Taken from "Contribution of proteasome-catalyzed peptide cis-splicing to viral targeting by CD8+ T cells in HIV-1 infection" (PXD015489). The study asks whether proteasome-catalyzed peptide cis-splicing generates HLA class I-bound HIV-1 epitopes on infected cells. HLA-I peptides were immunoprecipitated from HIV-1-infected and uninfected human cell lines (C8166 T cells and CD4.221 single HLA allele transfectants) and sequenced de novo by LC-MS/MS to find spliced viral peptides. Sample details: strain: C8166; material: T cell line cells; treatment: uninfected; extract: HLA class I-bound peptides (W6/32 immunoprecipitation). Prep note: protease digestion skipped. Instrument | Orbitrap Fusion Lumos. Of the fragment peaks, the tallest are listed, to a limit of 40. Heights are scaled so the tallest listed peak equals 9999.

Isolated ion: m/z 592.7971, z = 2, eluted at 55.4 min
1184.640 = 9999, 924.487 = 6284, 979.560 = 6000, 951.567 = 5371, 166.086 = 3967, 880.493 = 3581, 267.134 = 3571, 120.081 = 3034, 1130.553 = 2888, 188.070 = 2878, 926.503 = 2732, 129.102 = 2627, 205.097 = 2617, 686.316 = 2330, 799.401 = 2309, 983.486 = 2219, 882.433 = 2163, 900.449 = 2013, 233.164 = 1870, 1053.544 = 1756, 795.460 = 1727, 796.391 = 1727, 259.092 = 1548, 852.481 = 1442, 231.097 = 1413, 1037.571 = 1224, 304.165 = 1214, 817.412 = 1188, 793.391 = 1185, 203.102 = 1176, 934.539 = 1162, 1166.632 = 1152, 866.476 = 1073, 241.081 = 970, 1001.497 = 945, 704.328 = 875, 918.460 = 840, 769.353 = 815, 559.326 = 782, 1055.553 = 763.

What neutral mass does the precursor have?
From (m/z − 1.00728) × 2 we get 1183.580 Da.

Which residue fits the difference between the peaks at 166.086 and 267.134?
The residue mass of threonine (T) is 101.048, which matches the gap of 101.048.

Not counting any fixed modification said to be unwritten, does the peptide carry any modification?
Modifications to report: none.

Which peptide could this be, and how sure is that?
EEMSKVITTF (99%)

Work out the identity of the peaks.
m/z 166.09: y1
m/z 267.13: y2
m/z 120.08: immonium F
m/z 926.50: y8
m/z 686.32: b6-18
m/z 799.40: b7-18
m/z 900.45: b8-18
m/z 795.46: y7
m/z 259.09: b2
m/z 231.10: a2
m/z 817.41: b7
m/z 241.08: b2-18
m/z 1001.50: b9-18
m/z 704.33: b6
m/z 918.46: b8
m/z 1055.55: y9

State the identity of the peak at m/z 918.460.
Peak m/z 918.460 -> b8: the first 8 residues (EEMSKVIT), charge 1+.

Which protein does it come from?
Terminal uridylyltransferase 4 (TUT4, Q5TAX3), residues 381 to 390.

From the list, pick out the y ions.
y1, y2, y7, y8 and y9.

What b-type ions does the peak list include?
b2, b6, b7 and b8.